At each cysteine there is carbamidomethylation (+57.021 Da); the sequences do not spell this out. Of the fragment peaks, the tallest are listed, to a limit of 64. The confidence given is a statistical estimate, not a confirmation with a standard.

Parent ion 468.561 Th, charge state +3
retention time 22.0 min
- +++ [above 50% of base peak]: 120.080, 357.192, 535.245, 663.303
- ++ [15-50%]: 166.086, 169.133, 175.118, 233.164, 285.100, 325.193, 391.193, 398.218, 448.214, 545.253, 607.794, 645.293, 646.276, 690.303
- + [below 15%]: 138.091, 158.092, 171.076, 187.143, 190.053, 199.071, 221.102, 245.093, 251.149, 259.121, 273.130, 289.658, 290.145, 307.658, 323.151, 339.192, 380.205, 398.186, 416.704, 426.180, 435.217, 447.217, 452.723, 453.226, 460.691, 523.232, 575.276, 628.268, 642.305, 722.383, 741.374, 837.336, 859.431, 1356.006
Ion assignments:
ion	m/z
y1 +R	175.118
y3 +SE	391.193
y4 +G	448.214
y5 +S	535.245
y6 +Q	663.303
y8 +PV	859.431
b3 +FIH	398.218
b4 +M[Oxidation]	545.253
b4²⁺	273.130
b5 +P	642.305
b6 +V	741.374
b7²⁺ +Q	435.217
y1-NH3	158.092
y5-H2O²⁺	259.121
y6-H2O	645.293
y6-NH3	646.276
y6-H2O²⁺	323.151
b3-H2O	380.205
a2	233.164
internal-M[Oxidation]P	245.093
internal-IH	251.149
internal-HM[Oxidation]	285.100
internal-IHM[Oxidation]	398.186
imm. F	120.080
Best hit: FIHM[Oxidation]PVQSGSER
Estimated confidence: 99%
Runners-up: n/a
Monoisotopic mass: 1402.6663 Da
Cleavages seen: 8 of 11
Source protein: tRNA-t(6)A37 methylthiotransferase (NVIE_010980, A0A060HQ69)
Protein positions: 274-285
Taxon: Nitrososphaera viennensis
Precursor neutral mass: 1402.661 Da

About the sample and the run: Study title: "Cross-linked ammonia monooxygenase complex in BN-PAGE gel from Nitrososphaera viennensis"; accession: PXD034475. Biological source: Nitrososphaera viennensis EN76. Recorded for this sample: strain: EN76; material: membrane protein complex (ammonia monooxygenase band); treatment: DSSO cross-linking; medium: freshwater medium with ammonium chloride and pyruvate, continuous culture; extract: DDM membrane extract, BN-PAGE band 7. Protease used: trypsin. Spectra were acquired by HCD fragmentation; the instrument was Q Exactive HF.